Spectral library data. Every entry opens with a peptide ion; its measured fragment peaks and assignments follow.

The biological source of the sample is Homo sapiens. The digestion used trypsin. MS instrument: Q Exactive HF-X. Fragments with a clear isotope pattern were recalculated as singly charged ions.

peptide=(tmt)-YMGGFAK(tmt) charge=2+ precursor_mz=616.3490
- mz=101.071 int=2
- mz=102.055 int=5
- mz=110.072 int=20
- mz=112.087 int=3
- mz=115.087 int=2
- mz=116.071 int=2
- mz=120.081 int=8 Imm-F
- mz=133.043 int=2
- mz=136.076 int=23 Imm-Y
- mz=155.126 int=2
- mz=156.124 int=3
- mz=158.093 int=4
- mz=158.130 int=2
- mz=158.136 int=2
- mz=173.150 int=7
- mz=175.119 int=14
- mz=175.157 int=3
- mz=176.160 int=4
- mz=186.153 int=7
- mz=188.160 int=7
- mz=213.087 int=5
- mz=223.108 int=5
- mz=229.167 int=2
- mz=230.171 int=100 whole tag
- mz=248.181 int=4
- mz=251.103 int=3
- mz=313.244 int=2
- mz=317.203 int=2
- mz=329.238 int=2
- mz=330.271 int=2
- mz=338.183 int=2
- mz=365.240 int=11 a1
- mz=376.277 int=17 y1
- mz=386.260 int=3
- mz=393.234 int=20 b1
- mz=447.314 int=9 y2
- mz=496.280 int=3 a2
- mz=524.275 int=7 b2
- mz=548.275 int=3
- mz=581.297 int=3 b3
- mz=594.383 int=2 y3
- mz=638.318 int=5 b4
- mz=651.404 int=4 y4
- mz=708.426 int=10 y5
- mz=757.393 int=5 a5
- mz=785.387 int=6 b5
- mz=821.392 int=2
- mz=839.468 int=10 y6
- mz=856.425 int=3 b6
- mz=874.434 int=2
- mz=1002.530 int=5
- mz=1056.425 int=2
- mz=1073.442 int=6
- mz=1073.563 int=11
- mz=1076.450 int=11
- mz=1076.573 int=24
- mz=1136.654 int=3
- mz=1139.704 int=2
- mz=1207.696 int=3
- mz=1213.560 int=2
- mz=1214.681 int=2
- mz=1231.579 int=12
- mz=1231.694 int=38 precursor
- mz=1231.763 int=2
Probability: 99%

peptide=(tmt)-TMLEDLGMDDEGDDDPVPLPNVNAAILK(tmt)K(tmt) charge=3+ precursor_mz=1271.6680
- mz=110.072 int=8
- mz=120.081 int=12
- mz=141.103 int=18
- mz=167.082 int=6
- mz=169.098 int=50
- mz=169.134 int=64
- mz=173.150 int=6
- mz=175.119 int=15
- mz=183.150 int=21
- mz=186.124 int=8
- mz=197.129 int=39
- mz=211.145 int=10
- mz=212.104 int=31
- mz=214.119 int=7
- mz=230.171 int=67 whole tag
- mz=262.120 int=18
- mz=283.177 int=6
- mz=288.171 int=7
- mz=294.183 int=12 internal PVP
- mz=311.172 int=21 internal PNV
- mz=316.167 int=33
- mz=331.219 int=13 b1
- mz=333.157 int=6
- mz=361.188 int=9
- mz=365.220 int=8
- mz=376.277 int=25 y1
- mz=385.188 int=7
- mz=402.216 int=9
- mz=413.184 int=9
- mz=425.216 int=6 internal PNVN
- mz=430.210 int=50
- mz=462.260 int=16 b2
- mz=484.257 int=8
- mz=501.284 int=16
- mz=512.251 int=9
- mz=529.279 int=38
- mz=575.344 int=14 b3
- mz=635.327 int=13
- mz=704.387 int=18 b4
- mz=733.536 int=20 y2
- mz=819.414 int=56 b5
- mz=831.450 int=61
- mz=846.621 int=24 y3
- mz=932.500 int=25 b6
- mz=944.534 int=20
- mz=959.705 int=14 y4
- mz=989.521 int=23 b7
- mz=1030.742 int=17 y5
- mz=1057.620 int=8
- mz=1101.777 int=12 y6
- mz=1120.561 int=9 b8
- mz=1215.822 int=20 y7
- mz=1235.586 int=9 b9
- mz=1314.887 int=6 y8
- mz=1350.615 int=9 b10
- mz=1369.858 int=8
- mz=1508.963 int=11 y10-17
- mz=1525.988 int=100 y10
- mz=1736.125 int=31 y12
- mz=1881.762 int=8 b15
- mz=2388.308 int=6
- mz=2797.484 int=18
- mz=2912.511 int=17
- mz=3025.594 int=9
Probability: 99%